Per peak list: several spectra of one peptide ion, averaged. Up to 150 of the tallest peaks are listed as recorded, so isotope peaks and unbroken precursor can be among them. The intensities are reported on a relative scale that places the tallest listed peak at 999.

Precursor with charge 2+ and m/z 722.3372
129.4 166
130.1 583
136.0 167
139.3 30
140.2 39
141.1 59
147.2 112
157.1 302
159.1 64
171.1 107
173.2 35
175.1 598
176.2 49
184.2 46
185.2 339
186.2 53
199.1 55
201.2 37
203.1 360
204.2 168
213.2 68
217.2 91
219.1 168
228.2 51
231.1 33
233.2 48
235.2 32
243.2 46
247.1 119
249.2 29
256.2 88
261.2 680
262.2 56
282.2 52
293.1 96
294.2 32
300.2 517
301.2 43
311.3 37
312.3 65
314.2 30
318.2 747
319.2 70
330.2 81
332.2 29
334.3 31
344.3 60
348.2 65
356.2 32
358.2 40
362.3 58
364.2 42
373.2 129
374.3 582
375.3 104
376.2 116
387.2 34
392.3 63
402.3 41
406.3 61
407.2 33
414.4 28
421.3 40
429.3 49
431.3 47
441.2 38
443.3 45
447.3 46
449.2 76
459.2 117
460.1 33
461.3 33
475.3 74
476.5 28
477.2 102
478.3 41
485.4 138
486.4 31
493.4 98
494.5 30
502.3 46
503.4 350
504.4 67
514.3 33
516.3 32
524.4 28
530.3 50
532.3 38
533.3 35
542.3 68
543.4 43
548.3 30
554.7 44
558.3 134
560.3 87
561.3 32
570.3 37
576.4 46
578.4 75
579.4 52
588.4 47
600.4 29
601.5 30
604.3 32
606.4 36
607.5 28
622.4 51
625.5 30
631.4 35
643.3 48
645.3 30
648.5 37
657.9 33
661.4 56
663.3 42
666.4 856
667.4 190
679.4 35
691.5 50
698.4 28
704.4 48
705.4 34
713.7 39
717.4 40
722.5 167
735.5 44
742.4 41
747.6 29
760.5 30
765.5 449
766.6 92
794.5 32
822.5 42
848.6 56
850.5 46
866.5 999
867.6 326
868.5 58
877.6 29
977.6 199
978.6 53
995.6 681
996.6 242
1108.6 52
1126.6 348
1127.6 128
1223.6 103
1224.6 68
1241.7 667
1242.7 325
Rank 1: TTDMETVYELGGK
Conf.: secure
Modifications: none; Chemical formula: C61H98N14O24S; Monoisotopic mass: 1442.6599 Da; Explained intensity: 64%; Backbone bonds with an ion: 10 of 12; Stretches of unproven order: none
Assigned peaks:
- y_8, 866.5
- y_6, 666.4
- b_3, 318.2
- y_9, 995.6
- y_3, 261.2
- y_11, 1241.7
- a_2, 175.1
- y_1-NH3, 130.1
- y_4, 374.3
- b_3-H2O, 300.2
- y_7, 765.5
- b_2, 203.1
- y_5, 503.4
- y_10, 1126.6
- b_2-H2O, 185.2
- y_8 13C, 867.6
- y_11 13C, 1242.7
- y_9 13C, 996.6
- y_9-H2O, 977.6
- y_6 13C, 667.4
- y_5-H2O, 485.4
- y_10 13C, 1127.6
- y_1, 147.2
- y_4 13C, 375.3
- y_11-H2O, 1223.6
- y_7 13C, 766.6
- b_5-H2O, 560.3
- b_4, 449.2
- b_5, 578.4
- y_5 13C, 504.4
- b_6-H2O, 661.4
- y_10-H2O, 1108.6
- b_4-H2O, 431.3
- y_3-H2O, 243.2
- a_4, 421.3
- b_6, 679.4
- b_5-H2O 13C, 561.3

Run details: Taxon: Zea mays. Fragment ions were generated by HCD. Fragment tolerance: 0.5 m/z.